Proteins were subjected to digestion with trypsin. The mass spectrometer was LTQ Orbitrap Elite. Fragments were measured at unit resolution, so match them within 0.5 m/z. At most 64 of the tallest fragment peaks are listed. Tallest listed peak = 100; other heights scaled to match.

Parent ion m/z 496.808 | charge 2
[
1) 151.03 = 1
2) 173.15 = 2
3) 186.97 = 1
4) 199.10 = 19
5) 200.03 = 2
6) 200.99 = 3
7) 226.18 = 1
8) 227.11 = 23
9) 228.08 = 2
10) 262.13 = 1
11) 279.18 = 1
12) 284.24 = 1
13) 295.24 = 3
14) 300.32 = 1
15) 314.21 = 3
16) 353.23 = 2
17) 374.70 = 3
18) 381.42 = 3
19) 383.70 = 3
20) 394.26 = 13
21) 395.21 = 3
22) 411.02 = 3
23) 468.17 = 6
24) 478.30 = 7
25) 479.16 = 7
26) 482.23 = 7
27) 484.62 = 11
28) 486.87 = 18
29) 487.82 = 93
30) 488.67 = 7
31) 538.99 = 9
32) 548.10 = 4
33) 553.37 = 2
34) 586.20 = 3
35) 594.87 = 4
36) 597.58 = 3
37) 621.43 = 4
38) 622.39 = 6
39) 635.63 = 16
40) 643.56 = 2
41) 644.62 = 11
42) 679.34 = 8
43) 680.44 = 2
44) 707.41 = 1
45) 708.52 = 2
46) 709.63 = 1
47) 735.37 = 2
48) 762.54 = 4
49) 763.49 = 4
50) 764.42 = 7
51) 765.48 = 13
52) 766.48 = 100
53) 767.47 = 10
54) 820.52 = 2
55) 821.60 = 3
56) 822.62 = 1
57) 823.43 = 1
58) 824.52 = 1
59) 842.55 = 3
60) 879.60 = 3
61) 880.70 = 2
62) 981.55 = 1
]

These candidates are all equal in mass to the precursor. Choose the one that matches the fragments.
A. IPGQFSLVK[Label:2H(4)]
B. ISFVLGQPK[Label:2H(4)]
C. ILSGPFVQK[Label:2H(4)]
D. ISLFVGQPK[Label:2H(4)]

C, i.e. ILSGPFVQK[Label:2H(4)].

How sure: 99%
Annotation:
199.10 a(2)
227.11 b(2)
279.18 y(2)
314.21 b(3)
383.70 y(7)++
468.17 b(5)
487.82 precursor-H2O++
622.39 y(5)
679.34 y(6)
680.44 y(6) isotope
766.48 y(7)
767.47 y(7) isotope
842.55 b(8)
879.60 y(8)
880.70 y(8) isotope